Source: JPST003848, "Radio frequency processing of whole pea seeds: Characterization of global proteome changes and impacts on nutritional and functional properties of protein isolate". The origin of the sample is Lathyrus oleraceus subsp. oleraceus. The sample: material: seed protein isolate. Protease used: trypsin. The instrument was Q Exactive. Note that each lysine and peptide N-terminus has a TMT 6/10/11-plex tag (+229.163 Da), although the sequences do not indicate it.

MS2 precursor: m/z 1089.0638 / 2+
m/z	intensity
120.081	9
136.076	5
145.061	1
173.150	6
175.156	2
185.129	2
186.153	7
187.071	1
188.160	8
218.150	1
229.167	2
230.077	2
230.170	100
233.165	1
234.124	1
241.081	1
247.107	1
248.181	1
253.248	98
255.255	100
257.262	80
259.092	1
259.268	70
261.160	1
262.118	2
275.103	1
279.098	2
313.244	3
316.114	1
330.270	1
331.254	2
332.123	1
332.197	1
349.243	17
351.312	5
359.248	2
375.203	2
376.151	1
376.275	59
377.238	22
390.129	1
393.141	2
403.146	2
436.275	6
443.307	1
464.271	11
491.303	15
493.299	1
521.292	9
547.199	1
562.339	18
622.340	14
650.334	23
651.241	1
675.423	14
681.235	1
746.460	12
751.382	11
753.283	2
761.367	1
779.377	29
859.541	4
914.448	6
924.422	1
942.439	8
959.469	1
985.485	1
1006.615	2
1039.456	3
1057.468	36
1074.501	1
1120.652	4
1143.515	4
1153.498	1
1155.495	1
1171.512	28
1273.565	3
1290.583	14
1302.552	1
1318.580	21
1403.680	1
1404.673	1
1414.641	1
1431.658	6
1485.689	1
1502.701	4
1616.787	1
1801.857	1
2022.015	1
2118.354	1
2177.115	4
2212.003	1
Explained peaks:
376.275	y1+ +K
491.303	y2+ +D
562.339	y3+ +A
675.423	y4+ +L
746.460	y5+ +A
859.541	y6+ +L
1006.615	y7+ +F
1120.652	y8+ +N
377.238	b1+ +F
464.271	b2+ +S
521.292	b3+ +G
650.334	b4+ +E
779.377	b5+ +E
942.439	b6+ +Y
1057.468	b7+ +D
1171.512	b8+ +N
1318.580	b9+ +F
1431.658	b10+ +L
1502.701	b11+ +A
1801.857	b14+ +LAD
359.248	y1-NH3+
761.367	b5-H2O+
924.422	b6-H2O+
1039.456	b7-H2O+
1153.498	b8-H2O+
1414.641	b10-NH3+
349.243	a1+
436.275	a2+
493.299	a3+
622.340	a4+
751.382	a5+
914.448	a6+
1143.515	a8+
1290.583	a9+
2177.115	parent+
316.114	int GEE
332.197	int FLA
375.203	int NFL
393.141	int YDN
403.146	int SGEE
120.081	imm F
136.076	imm Y
230.170	intact tag
Proposed peptide: FSGEEYDNFLALADK 99%
Modifications: only the fixed ones
Chemical formula: C94[13C]8H151N19[15N]2O31
Mass error: +1.7 ppm
Cleavages seen: 14 of 14
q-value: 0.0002
Protein match: Protein disulfide-isomerase (KIW84_052612, A0A9D4WP68)
Location: 172-186
Observed mass: 2176.113 Da